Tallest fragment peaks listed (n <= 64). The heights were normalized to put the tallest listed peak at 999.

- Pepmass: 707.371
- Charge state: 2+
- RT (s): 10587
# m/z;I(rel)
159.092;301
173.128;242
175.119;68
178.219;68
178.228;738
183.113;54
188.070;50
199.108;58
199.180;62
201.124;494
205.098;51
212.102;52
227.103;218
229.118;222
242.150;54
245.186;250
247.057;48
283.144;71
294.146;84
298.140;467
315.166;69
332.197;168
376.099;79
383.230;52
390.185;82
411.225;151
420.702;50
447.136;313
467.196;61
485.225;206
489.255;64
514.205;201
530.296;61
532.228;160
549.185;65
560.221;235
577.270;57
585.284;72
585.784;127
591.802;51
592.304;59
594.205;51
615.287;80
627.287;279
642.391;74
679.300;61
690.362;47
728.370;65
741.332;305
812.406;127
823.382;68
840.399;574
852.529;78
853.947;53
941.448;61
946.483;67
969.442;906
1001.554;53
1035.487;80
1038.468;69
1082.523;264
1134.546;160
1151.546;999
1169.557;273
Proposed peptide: DFNHINVELSLL (confidence 99%)
Molecular formula: C64H100N16O20
Matched intensity: 52%
Cleavages seen: 7 of 11
Observed mass: 1412.727 Da
Specificity: one end was not made by the enzyme
Order not fixed by the main ion series: D1-H4
What each peak is: 173.128 int. LS-CO; 183.113 int. LS-H2O; 201.124 int. LS; 229.118 int. VE; 245.186 y2; 420.702 b7 2+; 485.225 b8 2+; 514.205 b4; 585.284 b10 2+; 627.287 b5; 741.332 b6; 812.406 a7; 840.399 b7; 941.448 a8; 969.442 b8; 1082.523 b9; 1151.546 b10-H2O; 1169.557 b10

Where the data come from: Sample species: Mus musculus. Sample conditions: strain: TSGFP trophoblast stem cell line; material: trophoblast stem cells; genotype: Tbl1x-3xFlag overexpression; treatment: PD0325901; dose: 3 µM; extract: anti-FLAG co-immunoprecipitation of nuclear extract, on-bead digest; method: Orbitrap Fusion Lumos. The sample was digested using trypsin. Dissociation method: HCD.